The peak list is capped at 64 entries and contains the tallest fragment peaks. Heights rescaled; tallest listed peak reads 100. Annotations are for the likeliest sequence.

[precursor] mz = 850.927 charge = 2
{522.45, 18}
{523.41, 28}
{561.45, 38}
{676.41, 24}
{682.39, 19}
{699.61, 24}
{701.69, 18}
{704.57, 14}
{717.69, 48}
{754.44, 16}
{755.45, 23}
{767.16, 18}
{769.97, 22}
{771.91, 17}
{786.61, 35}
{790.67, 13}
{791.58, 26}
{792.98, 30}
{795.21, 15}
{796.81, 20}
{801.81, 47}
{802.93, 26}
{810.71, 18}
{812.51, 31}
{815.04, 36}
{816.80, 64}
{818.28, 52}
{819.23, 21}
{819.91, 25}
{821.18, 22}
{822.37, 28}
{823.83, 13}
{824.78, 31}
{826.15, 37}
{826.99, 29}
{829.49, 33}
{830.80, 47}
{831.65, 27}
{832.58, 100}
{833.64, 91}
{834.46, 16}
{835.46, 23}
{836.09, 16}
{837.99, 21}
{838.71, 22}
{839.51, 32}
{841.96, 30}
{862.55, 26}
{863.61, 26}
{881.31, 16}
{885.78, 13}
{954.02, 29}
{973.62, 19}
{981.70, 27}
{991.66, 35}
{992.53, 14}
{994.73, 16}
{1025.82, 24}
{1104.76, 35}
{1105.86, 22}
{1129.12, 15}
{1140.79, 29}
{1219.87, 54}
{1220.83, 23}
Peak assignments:
- 561.45: y5
- 676.41: y6 +D
- 791.58: y7 +D
- 862.55: y8 +A
- 991.66: y9 +E
- 1104.76: y10 +L
- 1219.87: y11 +D
- 717.69: y13(2+) +TI
- 767.16: y14(2+) +V
- 839.51: b8
- 1025.82: b10 +AD
- 1140.79: b11 +D
- 973.62: y9-H2O
- 992.53: y9 M+1
- 1105.86: y10 M+1
- 1220.83: y11 M+1
Top candidate: APVTIDLEADDSGNKR [confident]
Mods: none; Elemental formula: C70H117N21O28; Calculated monoisotopic mass: 1699.8377 Da; Share of listed intensity explained: 26%; Observed mass: 1699.839 Da

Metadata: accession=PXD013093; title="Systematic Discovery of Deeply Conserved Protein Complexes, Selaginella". The biological material was derived from Selaginella moellendorffii. Recorded for this sample: run type: fraction series; material: green tissue; extract: native protein extract, size exclusion chromatography; fraction: SEC fraction 03. The proteins had been digested by trypsin. For these measurements the instrument was Orbitrap Fusion Lumos. Low-resolution MS/MS; allow 0.5 m/z on fragment masses.